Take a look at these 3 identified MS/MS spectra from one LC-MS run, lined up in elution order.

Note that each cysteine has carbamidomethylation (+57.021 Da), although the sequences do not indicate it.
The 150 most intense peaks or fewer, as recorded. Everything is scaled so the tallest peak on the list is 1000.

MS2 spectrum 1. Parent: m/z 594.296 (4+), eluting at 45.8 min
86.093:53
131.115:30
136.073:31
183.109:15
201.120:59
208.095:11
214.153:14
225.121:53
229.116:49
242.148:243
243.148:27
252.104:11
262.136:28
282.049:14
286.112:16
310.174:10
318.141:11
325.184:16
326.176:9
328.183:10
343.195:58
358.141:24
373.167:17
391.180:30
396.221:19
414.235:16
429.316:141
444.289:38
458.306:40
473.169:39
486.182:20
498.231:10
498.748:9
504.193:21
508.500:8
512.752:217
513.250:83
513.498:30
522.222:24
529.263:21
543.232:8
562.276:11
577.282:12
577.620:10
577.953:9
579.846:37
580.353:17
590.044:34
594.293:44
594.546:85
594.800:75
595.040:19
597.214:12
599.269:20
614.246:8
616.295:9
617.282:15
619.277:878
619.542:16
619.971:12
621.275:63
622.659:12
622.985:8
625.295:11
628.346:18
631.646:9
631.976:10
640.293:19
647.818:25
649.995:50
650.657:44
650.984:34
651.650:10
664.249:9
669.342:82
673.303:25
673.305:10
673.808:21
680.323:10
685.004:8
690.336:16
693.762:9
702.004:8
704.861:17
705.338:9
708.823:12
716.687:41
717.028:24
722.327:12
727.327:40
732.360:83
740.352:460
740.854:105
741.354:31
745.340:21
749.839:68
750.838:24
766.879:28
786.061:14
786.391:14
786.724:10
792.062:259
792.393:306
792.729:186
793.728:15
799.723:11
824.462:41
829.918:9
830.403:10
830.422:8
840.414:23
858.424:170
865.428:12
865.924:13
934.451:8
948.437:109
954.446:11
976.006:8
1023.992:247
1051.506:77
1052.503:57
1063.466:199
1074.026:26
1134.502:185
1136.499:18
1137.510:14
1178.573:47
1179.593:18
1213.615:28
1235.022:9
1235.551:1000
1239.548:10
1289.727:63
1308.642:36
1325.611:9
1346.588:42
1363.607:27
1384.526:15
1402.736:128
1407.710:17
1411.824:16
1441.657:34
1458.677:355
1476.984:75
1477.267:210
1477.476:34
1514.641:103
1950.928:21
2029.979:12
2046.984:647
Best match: EVVPGYAGGHVEKPTYQQVCR
Conf.: 99%
PTMs: only the fixed ones
Assigned peaks: 562.28 y4+, 690.34 y5+, 954.45 y7+, 1051.51 y8+, 1179.59 y9+, 1308.64 y10+, 1407.71 y11+, 829.92 y14++, 865.43 y15++, 577.28 y15+++, 631.65 y16+++, 650.66 y17+++, 2046.98 y18+, 1023.99 y18++, 229.12 b2+, 328.18 b3+, 830.40 b9+, 673.30 y5-NH3+, 2029.98 y18-NH3+, 310.17 b3-H2O+, 201.12 a2+, 590.04 p-NH3++++, 594.29 p++++, 792.06 p+++, 577.62 y15+++ 13C, 577.95 y15+++ 13C2, 594.55 p++++ 13C, 594.80 p++++ 13C2, 631.98 y16+++ 13C, 792.39 p+++ 13C, 792.73 p+++ 13C2, 830.42 y14++ 13C, 865.92 y15++ 13C, 1052.50 y8+ 13C

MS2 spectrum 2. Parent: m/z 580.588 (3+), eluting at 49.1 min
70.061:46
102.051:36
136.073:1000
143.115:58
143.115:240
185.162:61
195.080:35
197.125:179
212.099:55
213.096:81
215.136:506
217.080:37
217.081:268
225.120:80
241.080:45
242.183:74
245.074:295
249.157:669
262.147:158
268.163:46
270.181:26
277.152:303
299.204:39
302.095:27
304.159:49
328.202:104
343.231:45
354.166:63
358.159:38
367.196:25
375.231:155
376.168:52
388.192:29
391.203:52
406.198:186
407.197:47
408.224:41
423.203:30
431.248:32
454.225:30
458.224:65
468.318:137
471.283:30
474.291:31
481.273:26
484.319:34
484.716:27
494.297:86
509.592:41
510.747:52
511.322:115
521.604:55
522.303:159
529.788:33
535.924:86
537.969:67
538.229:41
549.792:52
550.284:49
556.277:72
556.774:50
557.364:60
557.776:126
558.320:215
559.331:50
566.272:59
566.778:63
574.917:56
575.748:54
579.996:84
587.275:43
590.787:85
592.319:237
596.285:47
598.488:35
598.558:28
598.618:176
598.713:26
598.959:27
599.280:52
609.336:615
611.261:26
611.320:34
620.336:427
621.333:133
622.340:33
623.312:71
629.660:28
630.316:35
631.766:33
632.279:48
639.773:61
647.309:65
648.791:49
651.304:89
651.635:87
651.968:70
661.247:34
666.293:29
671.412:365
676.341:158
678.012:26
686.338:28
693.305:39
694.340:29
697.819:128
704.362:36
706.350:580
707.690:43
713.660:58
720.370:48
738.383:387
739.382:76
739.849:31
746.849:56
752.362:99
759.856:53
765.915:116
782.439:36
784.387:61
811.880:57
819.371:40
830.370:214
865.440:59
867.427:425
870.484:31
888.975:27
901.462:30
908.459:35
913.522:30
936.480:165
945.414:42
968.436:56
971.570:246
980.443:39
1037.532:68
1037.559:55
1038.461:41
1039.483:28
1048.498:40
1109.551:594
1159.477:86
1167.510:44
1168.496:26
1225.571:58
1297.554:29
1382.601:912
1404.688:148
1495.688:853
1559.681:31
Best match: DELSQEAHYYAEER
Conf.: 90%
PTMs: none
Assigned peaks: 304.16 y2+, 830.37 y6+, 1038.46 y8+, 1167.51 y9+, 1382.60 y11+, 1495.69 y12+, 245.07 b2+, 358.16 b3+, 575.75 y9-NH3++, 639.77 y10-NH3++, 217.08 a2+, 574.92 p-NH3+++, 458.22 internal-ELSQ, 136.07 Imm-Y

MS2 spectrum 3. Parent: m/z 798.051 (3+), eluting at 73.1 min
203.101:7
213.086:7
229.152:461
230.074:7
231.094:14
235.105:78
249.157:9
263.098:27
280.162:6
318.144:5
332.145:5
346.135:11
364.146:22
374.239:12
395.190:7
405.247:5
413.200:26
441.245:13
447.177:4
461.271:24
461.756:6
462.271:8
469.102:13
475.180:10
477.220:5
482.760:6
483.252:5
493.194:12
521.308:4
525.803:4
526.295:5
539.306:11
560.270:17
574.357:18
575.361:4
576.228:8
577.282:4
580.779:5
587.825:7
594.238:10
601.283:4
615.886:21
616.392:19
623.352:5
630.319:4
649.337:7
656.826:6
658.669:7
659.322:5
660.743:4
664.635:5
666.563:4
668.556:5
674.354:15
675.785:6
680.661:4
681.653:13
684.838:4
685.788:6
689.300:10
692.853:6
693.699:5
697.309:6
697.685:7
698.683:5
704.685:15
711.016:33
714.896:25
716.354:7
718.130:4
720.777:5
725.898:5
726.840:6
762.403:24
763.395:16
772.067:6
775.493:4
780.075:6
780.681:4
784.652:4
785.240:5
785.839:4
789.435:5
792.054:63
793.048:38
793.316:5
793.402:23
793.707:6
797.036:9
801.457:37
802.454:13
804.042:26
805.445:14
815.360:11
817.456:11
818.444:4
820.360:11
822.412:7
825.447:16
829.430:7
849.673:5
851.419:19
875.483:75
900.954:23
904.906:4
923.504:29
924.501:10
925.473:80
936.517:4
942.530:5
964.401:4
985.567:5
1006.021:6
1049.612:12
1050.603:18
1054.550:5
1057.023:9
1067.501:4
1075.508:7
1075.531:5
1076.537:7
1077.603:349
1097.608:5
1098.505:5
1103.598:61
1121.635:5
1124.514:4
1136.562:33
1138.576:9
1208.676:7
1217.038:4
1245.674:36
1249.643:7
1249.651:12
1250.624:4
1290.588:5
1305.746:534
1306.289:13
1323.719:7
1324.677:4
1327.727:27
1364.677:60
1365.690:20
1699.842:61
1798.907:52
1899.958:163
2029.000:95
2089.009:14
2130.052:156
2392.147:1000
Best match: DFTETVDNFDSAKPGDLVFFK
Conf.: 90%
PTMs: none
Assigned peaks: 441.25 y3+, 825.45 y7+, 461.76 y8++, 1050.60 y9+, 525.80 y9++, 1121.64 y10+, 1208.68 y11+, 1323.72 y12+, 1699.84 y15+, 1798.91 y16+, 1899.96 y17+, 2029.00 y18+, 2130.05 y19+, 263.10 b2+, 364.15 b3+, 493.19 b4+, 594.24 b5+, 1057.02 y19-NH3++, 346.14 b3-H2O+, 475.18 b4-H2O+, 576.23 b5-H2O+, 235.11 a2+, 792.05 p-H2O+++, 2392.15 p+

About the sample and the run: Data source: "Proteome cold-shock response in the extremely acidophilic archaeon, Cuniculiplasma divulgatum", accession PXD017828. This sample is of Cuniculiplasma divulgatum origin. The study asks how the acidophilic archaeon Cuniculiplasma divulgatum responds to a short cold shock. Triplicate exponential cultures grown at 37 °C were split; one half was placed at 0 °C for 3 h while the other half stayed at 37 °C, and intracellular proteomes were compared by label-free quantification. Cells bead-beaten in ammonium bicarbonate with protease inhibitors; RapiGest denaturation, DTT/iodoacetamide, overnight trypsin digestion; glycophosphorylase B standard spiked; nanoACQUITY UPLC with SYNAPT G2-Si label-free quantification. Experimental condition: strain: S5 (JCM 30642T); material: cells; medium: modified DSMZ medium 88. Protease used: trypsin.